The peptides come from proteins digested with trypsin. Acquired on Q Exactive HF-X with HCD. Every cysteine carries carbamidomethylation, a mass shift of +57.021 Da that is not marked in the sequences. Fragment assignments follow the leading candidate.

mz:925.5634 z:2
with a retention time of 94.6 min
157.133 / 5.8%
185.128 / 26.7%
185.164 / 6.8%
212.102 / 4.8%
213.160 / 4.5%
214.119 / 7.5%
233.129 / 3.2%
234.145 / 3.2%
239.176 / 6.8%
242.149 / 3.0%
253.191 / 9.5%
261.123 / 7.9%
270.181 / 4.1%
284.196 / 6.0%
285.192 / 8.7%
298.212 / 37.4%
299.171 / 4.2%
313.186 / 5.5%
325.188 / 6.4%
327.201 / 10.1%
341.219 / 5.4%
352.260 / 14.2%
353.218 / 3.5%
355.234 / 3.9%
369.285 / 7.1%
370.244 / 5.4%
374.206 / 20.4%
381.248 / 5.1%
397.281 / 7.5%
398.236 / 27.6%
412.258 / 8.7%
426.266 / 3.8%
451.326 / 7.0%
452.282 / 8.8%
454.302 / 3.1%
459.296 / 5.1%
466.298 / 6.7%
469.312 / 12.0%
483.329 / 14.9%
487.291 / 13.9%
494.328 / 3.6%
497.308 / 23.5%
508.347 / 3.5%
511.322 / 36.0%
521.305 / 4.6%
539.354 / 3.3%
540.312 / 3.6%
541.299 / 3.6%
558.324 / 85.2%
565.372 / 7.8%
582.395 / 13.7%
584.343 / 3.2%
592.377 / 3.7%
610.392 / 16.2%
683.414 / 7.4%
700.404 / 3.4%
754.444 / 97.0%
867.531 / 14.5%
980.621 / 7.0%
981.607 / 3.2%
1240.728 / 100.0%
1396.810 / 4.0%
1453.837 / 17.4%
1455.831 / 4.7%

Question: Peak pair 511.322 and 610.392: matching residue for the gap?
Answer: Spacing 99.070 -> valine (V), residue mass 99.068.

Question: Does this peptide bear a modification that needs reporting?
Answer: No reportable modification.

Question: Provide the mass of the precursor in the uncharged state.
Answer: In daltons, 1849.112, from (m/z − 1.00728) × 2.

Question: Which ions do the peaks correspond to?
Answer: 157.133 [a2], 185.128 [b2], 185.164 [int(LV-CO)], 212.102 [int(PN)], 213.160 [int(LV)], 214.119 [int(VGG)], 233.129 [int(PY-CO)], 234.145 [y2], 261.123 [int(PY)], 270.181 [int(LVG)], 284.196 [int(ALV)], 298.212 [b3], 313.186 [int(VGGV)], 325.188 [int(PNL)], 327.201 [int(LVGG)], 341.219 [int(ALVG)], 369.285 [a4], 374.206 [int(PYL)], 397.281 [b4], 454.302 [b5], 483.329 [a6], 487.291 [int(PYLI)], 511.322 [b6], 521.305 [int(PVPNL)], 540.312 [y5-H2O], 541.299 [y5-NH3], 558.324 [y5], 582.395 [a7], 584.343 [int(PYLIP)], 592.377 [b7-H2O], 610.392 [b7], 683.414 [int(PYLIPV)], 754.444 [y7], 867.531 [y8], 980.621 [y9], 1240.728 [y11], 1396.810 [y13], 1453.837 [y14]

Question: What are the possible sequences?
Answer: LALVGGVPYLIPVPNLSK
Reliability: 0.99

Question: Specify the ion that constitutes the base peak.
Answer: mz=1240.728; ion=y11; description=the last 11 residues (PYLIPVPNLSK), charge 1+

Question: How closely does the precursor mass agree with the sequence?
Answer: theoretical_mz=925.5611; error=+2.5 ppm.